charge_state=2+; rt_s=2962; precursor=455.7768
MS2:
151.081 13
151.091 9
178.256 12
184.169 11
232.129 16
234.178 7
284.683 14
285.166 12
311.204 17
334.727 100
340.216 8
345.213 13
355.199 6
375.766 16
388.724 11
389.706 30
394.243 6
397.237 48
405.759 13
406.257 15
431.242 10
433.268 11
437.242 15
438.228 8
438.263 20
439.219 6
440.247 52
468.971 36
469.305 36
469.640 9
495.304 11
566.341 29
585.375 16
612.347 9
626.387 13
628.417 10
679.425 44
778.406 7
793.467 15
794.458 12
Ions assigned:
y2 +NV	232.129
y3 +L	345.213
y6 +PLA	626.387
b2 +RQ	285.166
b4 +PL	495.304
b5 +A	566.341
b6 +L	679.425
b6²⁺	340.216
b7 +N	793.467
b7²⁺	397.237
b7-NH3²⁺	388.724
Hits:
1. RQPLALNV (confidence 0.60)
2. RQPIALNV (confidence 0.35)
Mass alone cannot separate the I and L versions.

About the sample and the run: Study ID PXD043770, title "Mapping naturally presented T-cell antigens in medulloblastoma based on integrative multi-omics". The analysed material came from Homo sapiens. The sample: material: brain tumor tissue; clinical group: medulloblastoma; extract: HLA class I immunoprecipitation (W6/32). Enzyme field: none; sample not digested. Instrument: Orbitrap Fusion Lumos (fragmentation by CID).